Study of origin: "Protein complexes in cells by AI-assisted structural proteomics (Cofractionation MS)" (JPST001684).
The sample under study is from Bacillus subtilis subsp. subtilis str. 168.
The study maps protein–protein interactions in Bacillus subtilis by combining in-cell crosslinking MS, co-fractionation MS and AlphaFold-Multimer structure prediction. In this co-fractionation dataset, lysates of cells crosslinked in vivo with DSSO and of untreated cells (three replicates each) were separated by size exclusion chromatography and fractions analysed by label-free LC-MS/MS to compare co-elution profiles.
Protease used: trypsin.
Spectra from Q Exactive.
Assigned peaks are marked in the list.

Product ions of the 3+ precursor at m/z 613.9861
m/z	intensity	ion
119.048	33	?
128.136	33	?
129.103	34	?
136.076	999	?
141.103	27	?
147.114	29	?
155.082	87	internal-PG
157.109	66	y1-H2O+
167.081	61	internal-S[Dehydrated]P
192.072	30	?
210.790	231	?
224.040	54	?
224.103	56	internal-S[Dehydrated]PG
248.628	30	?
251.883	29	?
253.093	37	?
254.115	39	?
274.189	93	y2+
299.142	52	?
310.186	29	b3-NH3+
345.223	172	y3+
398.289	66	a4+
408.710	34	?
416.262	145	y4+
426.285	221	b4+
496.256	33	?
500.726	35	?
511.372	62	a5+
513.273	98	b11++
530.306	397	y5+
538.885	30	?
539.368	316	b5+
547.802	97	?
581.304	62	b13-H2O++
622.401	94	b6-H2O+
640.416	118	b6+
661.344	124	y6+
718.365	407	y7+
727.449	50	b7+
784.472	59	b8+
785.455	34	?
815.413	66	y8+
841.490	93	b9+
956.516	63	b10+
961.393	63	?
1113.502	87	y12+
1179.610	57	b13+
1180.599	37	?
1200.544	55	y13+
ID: RIGVLTSGGDS[Dehydrated]PGMNAAVR (prob. 80%); else RIGVLTSGGD[Dehydrated]SPGMNAAVR (prob. 10%)
Too few site-determining ions to place the modification firmly.
Source protein: ATP-dependent 6-phosphofructokinase (pfkA, O34529)
Protein's organism: Bacillus subtilis
Measured neutral mass: 1838.936 Da